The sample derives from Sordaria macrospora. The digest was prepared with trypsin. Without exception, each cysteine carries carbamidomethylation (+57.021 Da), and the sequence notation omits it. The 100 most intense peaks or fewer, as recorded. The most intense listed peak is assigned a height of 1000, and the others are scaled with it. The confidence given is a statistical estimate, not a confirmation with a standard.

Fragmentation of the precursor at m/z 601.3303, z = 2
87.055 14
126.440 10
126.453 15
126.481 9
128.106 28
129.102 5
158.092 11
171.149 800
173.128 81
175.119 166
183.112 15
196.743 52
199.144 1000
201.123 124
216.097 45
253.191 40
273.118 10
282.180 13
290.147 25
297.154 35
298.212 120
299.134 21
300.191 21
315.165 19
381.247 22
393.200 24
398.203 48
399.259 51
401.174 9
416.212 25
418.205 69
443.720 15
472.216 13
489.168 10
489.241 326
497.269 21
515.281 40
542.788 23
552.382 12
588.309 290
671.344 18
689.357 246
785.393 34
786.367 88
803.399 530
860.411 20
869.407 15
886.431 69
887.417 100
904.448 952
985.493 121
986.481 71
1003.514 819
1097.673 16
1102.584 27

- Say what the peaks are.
  175.119 = y1; 290.147 = y2; 418.205 = y3; 489.241 = y4; 588.309 = y5; 689.357 = y6; 803.399 = y7; 904.448 = y8; 1003.514 = y9; 1102.584 = y10; 199.144 = b2; 298.212 = b3; 399.259 = b4; 158.092 = y1-NH3; 273.118 = y2-NH3; 401.174 = y3-NH3; 472.216 = y4-NH3; 671.344 = y6-H2O; 785.393 = y7-H2O; 786.367 = y7-NH3; 393.200 = y7-H2O^2; 886.431 = y8-H2O; 887.417 = y8-NH3; 443.720 = y8-H2O^2; 986.481 = y9-NH3; 542.788 = y10-H2O^2; 381.247 = b4-H2O; 171.149 = a2; 173.128 = int(VT-CO); 183.112 = int(VT-H2O); 201.123 = int(VT); 216.097 = int(TN); 282.180 = int(VVT-H2O); 297.154 = int(VTN-H2O); 300.191 = int(VVT); 315.165 = int(VTN); 416.212 = int(VTNT); 87.055 = immonium N

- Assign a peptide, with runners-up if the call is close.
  {"VVVTNTVAQDR": 0.99}